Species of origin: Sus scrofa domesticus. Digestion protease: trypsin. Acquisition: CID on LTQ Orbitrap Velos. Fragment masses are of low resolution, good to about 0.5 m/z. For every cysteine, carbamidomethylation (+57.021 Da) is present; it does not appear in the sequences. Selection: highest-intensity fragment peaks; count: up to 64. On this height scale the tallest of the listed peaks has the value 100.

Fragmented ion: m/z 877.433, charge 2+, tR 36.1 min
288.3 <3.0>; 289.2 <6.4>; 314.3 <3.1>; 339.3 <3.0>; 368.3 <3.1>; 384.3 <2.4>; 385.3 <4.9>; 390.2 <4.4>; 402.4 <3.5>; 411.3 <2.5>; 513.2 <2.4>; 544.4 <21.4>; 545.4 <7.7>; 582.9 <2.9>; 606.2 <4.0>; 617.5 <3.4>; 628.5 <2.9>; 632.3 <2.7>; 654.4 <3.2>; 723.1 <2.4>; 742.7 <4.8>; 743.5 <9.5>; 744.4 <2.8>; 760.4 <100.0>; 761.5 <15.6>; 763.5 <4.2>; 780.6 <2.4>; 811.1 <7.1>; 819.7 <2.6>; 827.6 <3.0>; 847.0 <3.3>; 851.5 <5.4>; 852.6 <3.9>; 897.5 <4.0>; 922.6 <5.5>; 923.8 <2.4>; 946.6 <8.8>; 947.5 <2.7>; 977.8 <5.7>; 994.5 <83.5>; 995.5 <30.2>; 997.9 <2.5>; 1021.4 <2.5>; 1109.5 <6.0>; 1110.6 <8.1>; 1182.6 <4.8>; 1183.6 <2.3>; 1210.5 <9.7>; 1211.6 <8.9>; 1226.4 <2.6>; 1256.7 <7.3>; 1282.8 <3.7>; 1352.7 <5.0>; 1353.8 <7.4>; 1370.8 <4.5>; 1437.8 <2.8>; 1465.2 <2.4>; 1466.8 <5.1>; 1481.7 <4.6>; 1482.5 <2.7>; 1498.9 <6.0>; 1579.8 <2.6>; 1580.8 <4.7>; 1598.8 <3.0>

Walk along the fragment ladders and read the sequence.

The precursor at m/z 877.433 with charge 2+ has a neutral mass of 1752.851 Da.

y ladder from the C-terminus, baseline water + proton = 19.018:
y2 289.2: +270.2 = a gap that fits N + R (order open)
y3 402.4: +113.2 = L/I
y5 544.4: +142.0 = perhaps A + A
y7 760.4: +216.0 = a gap that fits D + T, or E + S (order open)
y(n) 946.6: +186.2 = a gap that fits W, or A + D, or E + G, or S + V (order open)
y(n) 1109.5: +162.9 = Y
y(n) 1256.7: +147.2 = F
y(n) 1370.8: +114.1 = N
y(n) 1498.9: +128.1 = K/Q
Going from the last y ion to the whole peptide (MH+): 255.0 = a gap that fits R + V (order open)

b ladder (N-terminus first), start = proton (1.007):
b(n) 994.5: +993.5 = an open gap
b(n) 1210.5: +216.0 = a gap that fits D + T, or E + S (order open)
b(n) 1579.8: +369.3 = an open gap
Step from the last b ion to MH+ less water: 156.0 = R

From b 1579.8, y 289.2 and the neutral mass: 114.1 = N

Partial sequence: [255.0](K/Q)NFY[186.2][216.0][142.0]LNR. Mass does not tell L from I, so L stands for either.

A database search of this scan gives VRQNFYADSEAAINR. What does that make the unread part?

255.0 Da is VR, whose residues add up to 255.170.
186.2 Da is AD, whose residues add up to 186.064.
216.0 Da is SE, whose residues add up to 216.075.
142.0 Da is AA, whose residues add up to 142.074.
Whole peptide: calculated 1752.854 Da, measured 1752.851.

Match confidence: 0.99
Matched peaks:
y2 289.2
y3-NH3 385.3
y3 402.4
y5 544.4
y5 isotope 545.4
a5 617.5
b5-NH3 628.5
y7-NH3 743.5
y7-NH3 isotope 744.4
y7 760.4
y7 isotope 761.5
a6 780.6
a7 851.5
y9 946.6
y9 isotope 947.5
b8 994.5
b8 isotope 995.5
y10 1109.5
b10 1210.5
b10 isotope 1211.6
y11 1256.7
y12-NH3 1353.8
y12 1370.8
a13 1437.8
y13-NH3 1481.7
y13 1498.9
b14 1579.8